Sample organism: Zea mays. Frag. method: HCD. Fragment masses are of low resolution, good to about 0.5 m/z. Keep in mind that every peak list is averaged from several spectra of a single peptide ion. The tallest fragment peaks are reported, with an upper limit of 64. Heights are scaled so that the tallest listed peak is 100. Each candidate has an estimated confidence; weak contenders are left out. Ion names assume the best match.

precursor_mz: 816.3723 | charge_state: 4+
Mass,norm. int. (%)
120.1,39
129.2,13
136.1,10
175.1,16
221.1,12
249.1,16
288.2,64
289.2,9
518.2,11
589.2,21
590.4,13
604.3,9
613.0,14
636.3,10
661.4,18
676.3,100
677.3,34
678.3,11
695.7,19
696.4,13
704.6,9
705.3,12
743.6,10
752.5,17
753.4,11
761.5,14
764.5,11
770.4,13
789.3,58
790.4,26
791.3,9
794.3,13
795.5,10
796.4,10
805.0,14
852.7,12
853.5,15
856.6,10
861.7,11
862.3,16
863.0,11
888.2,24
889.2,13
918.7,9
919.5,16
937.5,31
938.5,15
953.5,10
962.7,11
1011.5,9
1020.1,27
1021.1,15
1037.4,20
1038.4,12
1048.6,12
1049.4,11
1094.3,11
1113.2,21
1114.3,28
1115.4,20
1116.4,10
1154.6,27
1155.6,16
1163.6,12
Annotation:
y(1): 175.1
y(2): 288.2
y(4): 518.2
y(5): 589.2
y(6): 676.3
y(7): 789.3
y(9): 1037.4
y(14)++: 770.4
b(7): 794.3
b(10)++: 604.3
b(11)++: 661.4
b(14)++: 805.0
b(15)-H2O++: 853.5
b(18)-H2O++: 1011.5
b(13)++ or y(14)-H2O++: 761.5
imm. F: 120.1
imm. Y: 136.1
y(6) 13C: 677.3
y(7) 13C: 790.4
y(9) 13C: 1038.4
Match: VYAHAHDYHINSISN[+0.9840]NSDGETFISADDLR, probability 0.55 / VYAHAHDYHIN[+0.9840]SISNNSDGETFISADDLR, probability 0.25 / VYAHAHDYHINSISNN[+0.9840]SDGETFISADDLR, probability 0.20